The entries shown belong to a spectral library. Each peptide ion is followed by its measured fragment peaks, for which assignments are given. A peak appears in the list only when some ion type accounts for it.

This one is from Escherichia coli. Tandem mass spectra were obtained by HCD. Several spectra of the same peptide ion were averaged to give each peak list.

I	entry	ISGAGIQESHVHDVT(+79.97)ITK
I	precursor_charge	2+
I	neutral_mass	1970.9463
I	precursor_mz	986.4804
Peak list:
147.113 0.06 "y1+"
230.150 0.07 "a3+"
240.134 0.07 "b3-H2O+"
248.160 0.23 "y2+"
258.144 0.05 "b3+"
273.119 0.08 "SGAG internal"
358.208 0.15 "a5+"
361.244 0.10 "y3+"
368.192 0.05 "b5-H2O+"
386.202 0.20 "b5+"
444.281 0.20 "y4-H3PO4+"
471.292 0.10 "a6+"
481.276 0.03 "b6-H2O+"
499.287 0.05 "b6+"
543.350 0.23 "y5-H3PO4+"
627.345 0.03 "b7+"
658.375 0.11 "y6-H3PO4+"
688.352 0.03 "y12-H3PO4++"
744.890 0.04 "y13-H3PO4++"
757.372 0.29 "b15-H3PO4++"
773.405 0.06 "y14-H3PO4++"
773.903 0.08 "y14-H3PO4++ isotope"
795.434 0.19 "y7-H3PO4+"
808.922 0.04 "y15-H3PO4++"
813.913 0.09 "b16-H3PO4++"
837.433 0.14 "y16-H3PO4++"
864.439 0.03 "b17-H3PO4++"
880.949 0.13 "y17-H3PO4++"
893.412 0.04 "y7+"
894.503 0.09 "y8-H3PO4+"
937.491 1.00 "parent-H3PO4++"
962.468 0.04 "b10-H2O+"
980.477 0.10 "b10+"
1031.560 0.08 "y9-H3PO4+"
1051.556 0.04 "a11+"
1079.546 0.15 "b11+"
1118.595 0.14 "y10-H3PO4+"
1216.600 0.09 "b12+"
1247.637 0.13 "y11-H3PO4+"
1331.630 0.18 "b13+"
1375.697 0.11 "y12-H3PO4+"
1430.701 0.07 "b14+"
1513.736 0.09 "b15-H3PO4+"
1545.800 0.04 "y14-H3PO4+"
1626.819 0.06 "b16-H3PO4+"
How sure: very high